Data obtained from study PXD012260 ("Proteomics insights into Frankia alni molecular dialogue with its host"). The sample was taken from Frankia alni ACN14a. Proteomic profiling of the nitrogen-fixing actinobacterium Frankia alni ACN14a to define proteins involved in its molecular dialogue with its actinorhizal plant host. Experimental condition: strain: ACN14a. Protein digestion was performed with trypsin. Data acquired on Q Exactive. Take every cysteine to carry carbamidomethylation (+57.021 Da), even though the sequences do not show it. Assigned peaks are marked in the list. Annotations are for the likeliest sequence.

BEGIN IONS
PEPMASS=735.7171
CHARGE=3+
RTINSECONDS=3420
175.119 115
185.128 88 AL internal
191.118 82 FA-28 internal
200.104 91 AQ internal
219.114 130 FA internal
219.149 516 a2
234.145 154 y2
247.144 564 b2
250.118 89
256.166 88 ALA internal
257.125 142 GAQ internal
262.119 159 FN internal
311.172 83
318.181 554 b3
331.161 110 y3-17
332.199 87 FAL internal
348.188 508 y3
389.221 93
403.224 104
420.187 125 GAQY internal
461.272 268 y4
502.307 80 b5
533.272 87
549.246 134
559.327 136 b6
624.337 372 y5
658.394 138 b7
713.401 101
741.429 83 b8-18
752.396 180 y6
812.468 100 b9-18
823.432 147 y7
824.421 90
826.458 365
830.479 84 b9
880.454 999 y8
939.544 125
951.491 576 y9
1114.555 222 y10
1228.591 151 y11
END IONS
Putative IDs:
1) VFALAGVTAFNYAGAQYINSK	0.99
Modifications: none
Chemical formula: C103H153N25O29
Calculated monoisotopic mass: 2204.1266 Da
Explained intensity: 83%
Protein: Leu/Ile/Val/Thr-binding protein putative signal peptide (FRAAL1482, Q0RQN5)
Residues: 123-143
Protein's organism: Frankia alni
Order not shown by the fragments: V1-F2, L4-A5, T8-A9, S20-K21